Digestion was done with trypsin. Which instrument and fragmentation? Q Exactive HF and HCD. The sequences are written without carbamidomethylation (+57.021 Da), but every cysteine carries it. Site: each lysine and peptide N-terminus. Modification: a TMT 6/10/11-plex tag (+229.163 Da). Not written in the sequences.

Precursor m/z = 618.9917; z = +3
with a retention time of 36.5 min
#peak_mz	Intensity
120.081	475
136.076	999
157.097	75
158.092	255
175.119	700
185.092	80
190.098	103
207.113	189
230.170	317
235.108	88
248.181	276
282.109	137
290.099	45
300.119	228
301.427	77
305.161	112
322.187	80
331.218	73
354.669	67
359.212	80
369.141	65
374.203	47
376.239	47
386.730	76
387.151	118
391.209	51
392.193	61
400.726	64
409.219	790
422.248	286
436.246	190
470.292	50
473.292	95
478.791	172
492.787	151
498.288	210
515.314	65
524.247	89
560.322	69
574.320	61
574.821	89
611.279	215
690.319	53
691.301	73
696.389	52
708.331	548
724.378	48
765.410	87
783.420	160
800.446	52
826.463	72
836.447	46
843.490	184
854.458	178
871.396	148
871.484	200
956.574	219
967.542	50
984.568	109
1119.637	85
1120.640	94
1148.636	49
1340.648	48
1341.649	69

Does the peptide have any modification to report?
No modification to report.

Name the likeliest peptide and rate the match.
ERPTSAIYPSDSFR, 0.99

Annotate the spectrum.
Imm-F at 120.081 | Imm-Y at 136.076 | int(PS-CO) at 157.097 | y1-NH3 at 158.092 | y1 at 175.119 | int(PS) at 185.092 | int(SF-CO) at 207.113 | intact tag at 230.170 | int(SF) at 235.108 | int(PSD-H2O) at 282.109 | int(SDS) at 290.099 | int(PSD) at 300.119 | y2-NH3 at 305.161 | y2 at 322.187 | a1 at 331.218 | y6++ at 354.669 | b1 at 359.212 | int(PSDS) at 387.151 | y3-H2O at 391.209 | y3-NH3 at 392.193 | b5++ at 400.726 | y3 at 409.219 | b6++ at 436.246 | b7++ at 492.787 | b2-NH3 at 498.288 | b2 at 515.314 | y4 at 524.247 | b8++ at 574.320 | y5 at 611.279 | y6-H2O at 690.319 | y6-NH3 at 691.301 | b4-NH3 at 696.389 | y6 at 708.331 | b5-NH3 at 783.420 | b5 at 800.446 | a6 at 843.490 | b6-NH3 at 854.458 | y7 at 871.396 | b6 at 871.484 | a7 at 956.574 | b7-NH3 at 967.542 | b7 at 984.568 | y12 at 1340.648 | y12 M+1 at 1341.649